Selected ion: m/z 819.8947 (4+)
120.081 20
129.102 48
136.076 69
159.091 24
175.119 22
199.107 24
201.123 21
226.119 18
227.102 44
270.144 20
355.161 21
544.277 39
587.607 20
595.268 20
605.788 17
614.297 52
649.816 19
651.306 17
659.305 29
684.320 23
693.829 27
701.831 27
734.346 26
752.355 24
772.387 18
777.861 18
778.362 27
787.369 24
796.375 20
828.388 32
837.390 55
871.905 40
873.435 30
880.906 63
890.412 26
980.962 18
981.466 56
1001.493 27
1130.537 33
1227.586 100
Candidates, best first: {"KPWMNSYGHSLTTSTSISAPEQTLDFSYK": "very likely"}
Mods: none
Chemical formula: C146H218N36O48S
Error: +1.6 ppm
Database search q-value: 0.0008
Taxon: Escherichia coli
Measured neutral mass: 3275.550 Da
Stretches of unproven order: K1-L11, S14-S18, S27-K29
Ion assignments: 1227.586 is y10; 136.076 is imm. Y; 880.906 is b16-H2O^2+; 837.390 is b15-H2O^2+; 614.297 is y10^2+; 129.102 is y1-H2O; 227.102 is int. PE; 544.277 is y4; 1130.537 is y9; 873.435 is y7; 659.305 is y5; 1001.493 is y8; 701.831 is b12^2+; 159.091 is imm. W; 752.355 is b13^2+; 199.107 is y3^2+; 684.320 is int. PEQTLD; 355.161 is int. PEQ; 201.123 is int. SL; 120.081 is imm. F; 649.816 is y11^2+; 980.962 is b18-H2O^2+; 772.387 is y6; 605.788 is y10-NH3^2+; 651.306 is b11^2+

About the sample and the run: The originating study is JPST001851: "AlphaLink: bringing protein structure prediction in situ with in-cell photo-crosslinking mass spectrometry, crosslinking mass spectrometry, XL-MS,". The sample derives from Escherichia coli. Experimental condition: run type: fraction series; strain: K12; material: cells; treatment: photo-leucine labelling and in-cell UV crosslinking; dose: 0.75 mM photo-leucine; time: 22 h growth; medium: M9 minimal medium with 0.2% glucose; extract: membrane fraction, crosslinked peptides enriched by SCX and SEC; fraction: SCX20_SEC6. The peptides result from digestion with trypsin. Note that the instrument was Orbitrap Fusion Lumos.